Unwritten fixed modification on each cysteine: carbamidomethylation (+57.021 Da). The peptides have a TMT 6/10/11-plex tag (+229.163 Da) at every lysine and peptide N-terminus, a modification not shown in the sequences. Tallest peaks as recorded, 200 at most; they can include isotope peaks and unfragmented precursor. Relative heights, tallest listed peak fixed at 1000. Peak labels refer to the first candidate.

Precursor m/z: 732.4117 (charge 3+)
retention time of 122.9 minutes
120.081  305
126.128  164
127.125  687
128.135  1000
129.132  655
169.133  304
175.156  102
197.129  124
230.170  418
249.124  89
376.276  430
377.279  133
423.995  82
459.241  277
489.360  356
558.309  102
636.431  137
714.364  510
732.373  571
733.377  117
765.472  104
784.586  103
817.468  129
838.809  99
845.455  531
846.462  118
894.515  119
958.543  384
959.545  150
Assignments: 120.081 F immonium; 126.128 reporter ion; 127.125 reporter ion; 128.135 reporter ion; 129.132 reporter ion; 169.133 internal PV-CO; 197.129 internal PV; 230.170 intact tag; 376.276 y1; 377.279 y1 13C; 459.241 b2; 489.360 y2; 558.309 b3; 636.431 y3; 714.364 b5-H2O; 765.472 y4; 817.468 a6; 845.455 b6; 846.462 b6 13C; 894.515 y5; 958.543 b7; 959.545 b7 13C
Peptide: DNVSSLLPVFEEFLK (confidence 0.99)
Modified residues: only the fixed ones
Calculated mass: 2194.2291 Da
Error: -7.2 ppm
Share of listed intensity explained: 86%
Backbone bonds with an ion: 9 of 14
Protein: Stalled ribosome sensor GCN1 (gcn1, A0AC58G8S1)
Residues: 1286-1300
Observed mass: 2194.213 Da
Order not shown by the fragments: D1-N2, S4-L6, P8-F10

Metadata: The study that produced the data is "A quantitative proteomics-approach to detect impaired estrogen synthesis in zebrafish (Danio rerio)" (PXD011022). The sample derives from Danio rerio. The sample: material: testis; time: 21 days exposure. Proteins were cut into peptides with trypsin. The mass spectrometer was Q Exactive.